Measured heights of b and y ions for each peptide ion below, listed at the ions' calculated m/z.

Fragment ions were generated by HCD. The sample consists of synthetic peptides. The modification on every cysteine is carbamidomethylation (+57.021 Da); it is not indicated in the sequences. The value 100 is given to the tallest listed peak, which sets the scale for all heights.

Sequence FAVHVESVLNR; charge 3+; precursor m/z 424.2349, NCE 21
175.119	3	y1
201.627	8	y3 2+
219.113	17	b2
228.124	2	b4 2+
251.161	5	y4 2+
277.658	3	b5 2+
289.162	18	y2
294.677	1	y5 2+
342.179	13	b6 2+
385.695	8	b7 2+
402.246	63	y3
408.732	1	y7 2+
435.229	1	b8 2+
455.240	10	b4
477.262	31	y8 2+
501.314	10	y4
526.796	75	y9 2+
554.309	6	b5
562.315	100	y10 2+
588.346	31	y5
683.351	6	b6
717.389	18	y6
770.383	19	b7
816.457	17	y7
869.452	5	b8
953.516	1	y8

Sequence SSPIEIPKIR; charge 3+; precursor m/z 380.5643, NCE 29
175.071	32	b2
175.119	29	y1
257.179	20	y4 2+
288.203	12	y2
313.721	7	y5 2+
378.242	8	y6 2+
416.298	12	y3
434.784	28	y7 2+
483.311	34	y8 2+
513.351	100	y4
626.435	31	y5
755.477	91	y6
868.561	24	y7

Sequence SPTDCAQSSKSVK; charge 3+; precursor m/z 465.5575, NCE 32
147.113	38	y1
185.092	44	b2
246.181	10	y2
286.140	2	b3
318.190	8	y6 2+
333.213	33	y3
401.167	9	b4
417.738	8	y8 2+
461.308	13	y4
497.753	54	y9 2+
531.730	4	b10 2+
548.340	28	y5
555.266	48	y10 2+
561.197	17	b5
605.790	100	y11 2+
632.234	10	b6
635.372	86	y6
654.317	27	y12 2+
760.293	3	b7
763.431	30	y7
834.468	32	y8
994.499	12	y9
1109.526	4	y10
1210.573	2	y11